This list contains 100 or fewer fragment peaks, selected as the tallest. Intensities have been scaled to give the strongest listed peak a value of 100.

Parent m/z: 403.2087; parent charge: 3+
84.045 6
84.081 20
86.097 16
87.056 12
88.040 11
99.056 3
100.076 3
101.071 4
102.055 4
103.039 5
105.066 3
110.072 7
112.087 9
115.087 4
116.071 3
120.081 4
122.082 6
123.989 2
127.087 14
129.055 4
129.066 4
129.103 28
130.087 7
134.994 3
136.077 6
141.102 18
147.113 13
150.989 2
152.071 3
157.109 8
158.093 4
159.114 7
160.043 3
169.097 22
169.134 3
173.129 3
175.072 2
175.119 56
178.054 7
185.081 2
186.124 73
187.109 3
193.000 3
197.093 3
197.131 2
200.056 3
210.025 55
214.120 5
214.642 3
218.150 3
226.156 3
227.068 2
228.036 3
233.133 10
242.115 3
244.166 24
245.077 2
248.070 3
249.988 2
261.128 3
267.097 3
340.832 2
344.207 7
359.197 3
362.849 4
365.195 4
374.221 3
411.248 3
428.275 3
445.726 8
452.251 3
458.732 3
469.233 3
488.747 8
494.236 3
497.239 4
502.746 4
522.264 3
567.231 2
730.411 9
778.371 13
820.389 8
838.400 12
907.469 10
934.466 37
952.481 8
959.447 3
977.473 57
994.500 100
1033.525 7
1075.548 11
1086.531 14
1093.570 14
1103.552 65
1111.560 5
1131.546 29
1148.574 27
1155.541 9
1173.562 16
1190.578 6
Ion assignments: 175.119 -> y_1 +R, 428.275 -> y_3 +PR, 214.642 -> y_3 2+, 374.221 -> y_5 2+ +YR, 907.469 -> y_6 +C[Carbamidomethyl], 994.500 -> y_7 +S, 1093.570 -> y_8 +V, 365.195 -> y_8 3+, 214.120 -> b_2 +NV, 157.109 -> y_1-H2O, 158.093 -> y_1-NH3, 411.248 -> y_3-NH3, 730.411 -> y_5-NH3, 445.726 -> y_6-NH3 2+, 977.473 -> y_7-NH3, 488.747 -> y_7-H2O 2+, 1075.548 -> y_8-H2O, 197.093 -> b_2-NH3, 87.056 -> a_1, 186.124 -> a_2, 567.231 -> SC[Carbamidomethyl]YR internal, 112.087 -> immonium R-NH3, 136.077 -> immonium Y
Peptide call: NVSC[Carbamidomethyl]YRPRR
Probability: 99%
Modified residues: carbamidomethylation on C4
Precursor mass error: +0.2 ppm
Share of listed intensity explained: 38%
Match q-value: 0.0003
Source protein: Small ribosomal subunit protein eS6A (RPS6A, P0CX37)
Species: Saccharomyces cerevisiae
Order not shown by the fragments: Y5-R6, P7-R8

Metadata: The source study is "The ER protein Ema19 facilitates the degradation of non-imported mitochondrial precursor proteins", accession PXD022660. Species listed for the study: Chlamydomonas reinhardtii and Saccharomyces cerevisiae. Sample details: material: cell lysate; medium: full medium with 2% glucose; extract: GFP-Trap co-immunoprecipitation, on-bead tryptic digest. Peptides were produced with trypsin as the protease. Instrument: Q Exactive HF. Where isotope peaks gave a fragment's charge, it was converted to its singly charged m/z.